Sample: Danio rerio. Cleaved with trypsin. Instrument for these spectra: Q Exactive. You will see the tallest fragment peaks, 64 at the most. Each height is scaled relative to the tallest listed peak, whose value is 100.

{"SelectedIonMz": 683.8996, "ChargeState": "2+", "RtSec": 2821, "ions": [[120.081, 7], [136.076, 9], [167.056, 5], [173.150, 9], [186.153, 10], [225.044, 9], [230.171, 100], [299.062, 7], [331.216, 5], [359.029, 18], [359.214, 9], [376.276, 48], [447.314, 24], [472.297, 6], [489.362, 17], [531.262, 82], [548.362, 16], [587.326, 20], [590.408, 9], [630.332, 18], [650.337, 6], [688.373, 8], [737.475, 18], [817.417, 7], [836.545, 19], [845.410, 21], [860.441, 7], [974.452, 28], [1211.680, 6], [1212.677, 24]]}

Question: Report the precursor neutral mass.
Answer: 1365.785 Da [(m/z − 1.00728) × 2].

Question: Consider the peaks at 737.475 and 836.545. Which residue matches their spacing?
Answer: The spacing of 99.070 matches valine (V), whose residue mass is 99.068.

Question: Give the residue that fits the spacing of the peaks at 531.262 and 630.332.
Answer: Gap of 99.070 observed, consistent with residue mass 99.068 for valine (V).

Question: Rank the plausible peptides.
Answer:
1. [+229.1629]-EGDVFTLK[+229.1629], probability 0.95

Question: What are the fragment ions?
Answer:
- cleaved tag, 230.17
- b3, 531.26
- y1, 376.28
- y5, 836.55
- b4, 630.33
- y4, 737.48
- y2, 489.36
- y3, 590.41
- b1, 359.21
- imm F, 120.08
- b6-H2O, 860.44
- a1, 331.22